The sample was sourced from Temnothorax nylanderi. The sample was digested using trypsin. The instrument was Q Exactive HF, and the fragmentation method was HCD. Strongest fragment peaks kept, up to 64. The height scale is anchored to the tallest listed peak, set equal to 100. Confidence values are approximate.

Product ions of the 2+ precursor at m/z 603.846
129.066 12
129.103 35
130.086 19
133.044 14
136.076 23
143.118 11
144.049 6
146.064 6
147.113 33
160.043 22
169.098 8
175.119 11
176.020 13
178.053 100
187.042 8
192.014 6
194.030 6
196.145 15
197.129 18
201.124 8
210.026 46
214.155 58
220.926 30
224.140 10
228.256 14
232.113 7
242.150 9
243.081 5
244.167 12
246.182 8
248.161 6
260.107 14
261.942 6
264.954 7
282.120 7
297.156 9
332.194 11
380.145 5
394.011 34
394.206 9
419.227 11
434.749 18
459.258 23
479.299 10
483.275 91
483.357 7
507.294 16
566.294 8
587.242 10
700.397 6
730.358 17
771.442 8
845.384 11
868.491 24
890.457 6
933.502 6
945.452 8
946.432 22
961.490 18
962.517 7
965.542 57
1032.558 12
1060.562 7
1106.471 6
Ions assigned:
* 129.103 = y1-H2O
* 130.086 = y1-NH3
* 147.113 = y1
* 214.155 = a2
* 224.140 = b2-H2O
* 242.150 = b2
* 248.161 = y2
* 297.156 = PAQ internal
* 394.206 = PPAQ internal
* 419.227 = b4-NH3
* 434.749 = y8^2
* 459.258 = y4
* 479.299 = a5
* 483.275 = y9^2
* 507.294 = b5
* 700.397 = y6
* 771.442 = y7
* 868.491 = y8
* 965.542 = y9
Suggested sequence: QIPPAQLPNTK (very high, 99%)
Neutral mass: 1205.677 Da | Stretches of unproven order: Q1-I2, Q6-L7, P8-N9